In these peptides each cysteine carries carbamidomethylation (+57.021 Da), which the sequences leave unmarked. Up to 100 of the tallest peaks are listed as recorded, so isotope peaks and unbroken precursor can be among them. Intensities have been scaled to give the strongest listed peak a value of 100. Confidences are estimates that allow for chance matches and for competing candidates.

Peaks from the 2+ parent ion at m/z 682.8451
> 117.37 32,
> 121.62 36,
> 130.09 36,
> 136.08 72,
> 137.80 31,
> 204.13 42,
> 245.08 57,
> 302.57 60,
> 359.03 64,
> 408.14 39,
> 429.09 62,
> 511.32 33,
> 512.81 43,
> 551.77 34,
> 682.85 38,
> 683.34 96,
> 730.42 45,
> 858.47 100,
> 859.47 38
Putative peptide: EDYVQLRQEGK
Match probability: 0.99
PTMs: none
Formula: C58H93N17O21
Theoretical neutral mass: 1363.6732 Da
Intensity explained: 45%
Bond coverage: 5 of 10
Order not shown by the fragments: E1-D2, L6-E9, G10-K11
Explained peaks: {"130.09": "y1-17", "136.08": "immonium Y", "204.13": "y2", "245.08": "b2", "408.14": "b3", "730.42": "y6", "858.47": "y7", "859.47": "y7 13C"}

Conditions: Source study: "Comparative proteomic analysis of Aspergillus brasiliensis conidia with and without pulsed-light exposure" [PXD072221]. The sample was sourced from Aspergillus brasiliensis CBS 101740. The sample: strain: CBS 101740; material: conidia; treatment: untreated control; dose: 0 J/cm2. The digest was prepared with trypsin. Spectrometer: Q Exactive HF.